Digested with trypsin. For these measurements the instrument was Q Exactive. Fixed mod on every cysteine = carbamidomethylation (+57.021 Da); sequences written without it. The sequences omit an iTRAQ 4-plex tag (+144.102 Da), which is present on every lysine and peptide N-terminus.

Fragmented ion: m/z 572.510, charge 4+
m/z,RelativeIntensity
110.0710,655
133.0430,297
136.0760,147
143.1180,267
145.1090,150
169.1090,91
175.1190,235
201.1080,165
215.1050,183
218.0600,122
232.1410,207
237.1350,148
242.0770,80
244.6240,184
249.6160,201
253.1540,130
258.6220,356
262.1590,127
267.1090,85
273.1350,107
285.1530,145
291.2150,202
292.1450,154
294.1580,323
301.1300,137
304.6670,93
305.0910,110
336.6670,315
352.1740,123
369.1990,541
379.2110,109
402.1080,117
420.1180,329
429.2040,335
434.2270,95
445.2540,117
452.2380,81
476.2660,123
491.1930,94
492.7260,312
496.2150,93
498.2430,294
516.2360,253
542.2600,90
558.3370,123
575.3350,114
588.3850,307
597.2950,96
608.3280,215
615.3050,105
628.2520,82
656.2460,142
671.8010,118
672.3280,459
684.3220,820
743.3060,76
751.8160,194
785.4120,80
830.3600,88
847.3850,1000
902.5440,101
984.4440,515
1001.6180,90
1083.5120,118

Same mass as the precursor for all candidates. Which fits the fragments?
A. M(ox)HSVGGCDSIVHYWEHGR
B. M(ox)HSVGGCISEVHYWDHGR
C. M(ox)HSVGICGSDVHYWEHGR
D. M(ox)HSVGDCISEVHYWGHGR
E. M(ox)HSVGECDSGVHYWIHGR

Best fit: C
b and y ions matched to peaks: 18 for A, 11 for B, 21 for C, 11 for D and 11 for E.

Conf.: 99%
Labelled peaks: 175.1190 [y_1] | 232.1410 [y_2] | 369.1990 [y_3] | 498.2430 [y_4] | 684.3220 [y_5] | 847.3850 [y_6] | 984.4440 [y_7] | 492.7260 [y_7++] | 1083.5120 [y_8] | 542.2600 [y_8++] | 671.8010 [y_11++] | 751.8160 [y_12++] | 292.1450 [b_1] | 429.2040 [b_2] | 215.1050 [b_2++] | 516.2360 [b_3] | 258.6220 [b_3++] | 615.3050 [b_4] | 672.3280 [b_5] | 336.6670 [b_5++] | 785.4120 [b_6] | 352.1740 [y_3-NH3] | 830.3600 [y_6-NH3] | 743.3060 [y_12-NH3++] | 452.2380 [b_3-CH4SO] | 249.6160 [b_3-H2O++] | 597.2950 [b_4-H2O] | 608.3280 [b_5-CH4SO] | 218.0600 [internal CG] | 237.1350 [internal VH] | 267.1090 [internal EH] | 273.1350 [internal HY-CO] | 301.1300 [internal HY] | 305.0910 [internal CGS] | 420.1180 [internal CGSD] | 110.0710 [imm. H] | 133.0430 [imm. C(cam)] | 136.0760 [imm. Y] | 145.1090 [tag ion]